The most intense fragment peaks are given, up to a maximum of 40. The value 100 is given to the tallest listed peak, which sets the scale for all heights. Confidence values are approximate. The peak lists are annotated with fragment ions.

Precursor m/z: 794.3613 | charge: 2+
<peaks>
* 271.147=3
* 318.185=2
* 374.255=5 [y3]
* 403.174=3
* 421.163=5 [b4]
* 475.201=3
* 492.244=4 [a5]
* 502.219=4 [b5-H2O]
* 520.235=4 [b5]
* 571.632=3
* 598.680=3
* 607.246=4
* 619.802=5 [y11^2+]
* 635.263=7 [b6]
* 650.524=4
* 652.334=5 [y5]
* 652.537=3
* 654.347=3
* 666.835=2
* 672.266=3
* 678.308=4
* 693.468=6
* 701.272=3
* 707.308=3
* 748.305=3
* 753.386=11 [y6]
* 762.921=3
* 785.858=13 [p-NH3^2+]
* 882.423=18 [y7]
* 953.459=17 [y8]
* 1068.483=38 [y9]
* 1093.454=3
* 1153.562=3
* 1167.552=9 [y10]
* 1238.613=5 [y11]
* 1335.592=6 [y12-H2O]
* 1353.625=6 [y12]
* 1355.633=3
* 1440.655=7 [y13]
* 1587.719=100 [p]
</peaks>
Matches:
1) FSDAVDAETYDARK, 0.99
Formula: C68H102N18O26
Calculated monoisotopic mass: 1586.7213 Da
Error: -8.3 ppm
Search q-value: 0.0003
Neutral mass: 1586.708 Da
Residues the ladder does not order: Y10-D11, A12-K14

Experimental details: Proteins were cut into peptides with trypsin. The mass spectrometer used for acquisition was timsTOF Pro.